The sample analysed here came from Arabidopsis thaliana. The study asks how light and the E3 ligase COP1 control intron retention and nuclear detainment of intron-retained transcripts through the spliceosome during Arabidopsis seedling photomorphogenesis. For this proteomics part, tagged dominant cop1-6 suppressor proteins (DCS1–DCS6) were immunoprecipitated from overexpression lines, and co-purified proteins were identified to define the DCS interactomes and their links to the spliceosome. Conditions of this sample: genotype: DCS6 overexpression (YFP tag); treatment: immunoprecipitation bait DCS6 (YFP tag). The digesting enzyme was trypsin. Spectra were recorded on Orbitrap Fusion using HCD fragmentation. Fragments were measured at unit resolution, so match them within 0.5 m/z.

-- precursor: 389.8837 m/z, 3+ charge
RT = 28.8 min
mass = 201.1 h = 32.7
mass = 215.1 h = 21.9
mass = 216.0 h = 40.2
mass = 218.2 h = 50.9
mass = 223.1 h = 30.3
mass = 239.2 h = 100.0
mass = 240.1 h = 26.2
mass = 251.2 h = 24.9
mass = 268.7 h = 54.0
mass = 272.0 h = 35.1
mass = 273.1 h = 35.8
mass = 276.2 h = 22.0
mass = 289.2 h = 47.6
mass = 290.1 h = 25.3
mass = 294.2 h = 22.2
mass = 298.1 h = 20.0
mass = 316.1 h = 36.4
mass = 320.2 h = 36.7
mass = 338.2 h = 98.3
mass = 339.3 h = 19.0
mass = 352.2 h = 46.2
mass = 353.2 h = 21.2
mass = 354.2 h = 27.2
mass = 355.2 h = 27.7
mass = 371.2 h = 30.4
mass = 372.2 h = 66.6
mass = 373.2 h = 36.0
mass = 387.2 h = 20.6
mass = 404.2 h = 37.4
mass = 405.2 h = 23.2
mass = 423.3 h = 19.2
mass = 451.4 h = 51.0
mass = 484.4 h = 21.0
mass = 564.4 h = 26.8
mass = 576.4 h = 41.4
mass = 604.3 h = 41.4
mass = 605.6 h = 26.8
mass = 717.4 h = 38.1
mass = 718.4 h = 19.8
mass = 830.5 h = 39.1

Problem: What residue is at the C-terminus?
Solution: Lysine (K).

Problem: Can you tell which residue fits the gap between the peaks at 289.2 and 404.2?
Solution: The peaks are 115.0 apart, matching aspartate (D) with residue mass 115.0.

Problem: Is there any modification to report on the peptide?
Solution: No, none to report.

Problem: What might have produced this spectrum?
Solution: VTHILAEDAAK - high, 99%

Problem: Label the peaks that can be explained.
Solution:
y2 +AK: 218.2
y3 +A: 289.2
y4 +D: 404.2
y6 +AE: 604.3
y7 +L: 717.4
y8 +I: 830.5
y9++ +H: 484.4
b2 +VT: 201.1
b3 +H: 338.2
b4 +I: 451.4
b5 +L: 564.4
y4-NH3: 387.2
b3-H2O: 320.2
a4: 423.3
y7 13C: 718.4